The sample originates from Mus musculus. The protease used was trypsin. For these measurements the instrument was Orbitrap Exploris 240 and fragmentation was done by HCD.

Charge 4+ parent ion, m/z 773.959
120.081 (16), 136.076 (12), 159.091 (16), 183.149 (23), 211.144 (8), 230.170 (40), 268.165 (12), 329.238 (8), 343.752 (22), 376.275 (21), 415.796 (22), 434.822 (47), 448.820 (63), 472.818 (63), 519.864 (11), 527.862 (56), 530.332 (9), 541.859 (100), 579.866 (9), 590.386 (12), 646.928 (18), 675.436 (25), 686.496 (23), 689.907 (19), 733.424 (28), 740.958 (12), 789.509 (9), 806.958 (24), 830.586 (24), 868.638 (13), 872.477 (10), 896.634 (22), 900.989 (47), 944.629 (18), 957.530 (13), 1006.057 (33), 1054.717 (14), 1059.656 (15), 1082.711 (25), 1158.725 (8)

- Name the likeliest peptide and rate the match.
  [+229.1629]-VK[+229.1629]PIWPIGMFSGYVDNPK[+229.1629]K[+229.1629]
ID confidence: 99%

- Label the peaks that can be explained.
  y1 (376.275), y3 (830.586), y3^2+ (415.796), y4 (944.629), y4^2+ (472.818), y5 (1059.656), y5^2+ (530.332), y6 (1158.725), y6^2+ (579.866), y8^2+ (689.907), y9^2+ (733.424), y10^2+ (806.958), y11^2+ (872.477), y12^2+ (900.989), y13^2+ (957.530), y14^2+ (1006.057), b1 (329.238), b2 (686.496), b2^2+ (343.752), b4 (896.634), b4^2+ (448.820), b5 (1082.711), b5^2+ (541.859), b6^2+ (590.386), b7^2+ (646.928), b8^2+ (675.436), b9^2+ (740.958), a4 (868.638), a5 (1054.717), int. PI-28 (183.149), int. PI (211.144), int. PIG (268.165), imm F (120.081), imm Y (136.076), imm W (159.091), intact tag (230.170)

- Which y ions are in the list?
  y1, y3, y4, y5, y6, y8, y9, y10, y11, y12, y13 and y14.

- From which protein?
  Acyl-coenzyme A synthetase ACSM2, mitochondrial (Acsm2, Q8K0L3), residues 415 to 433.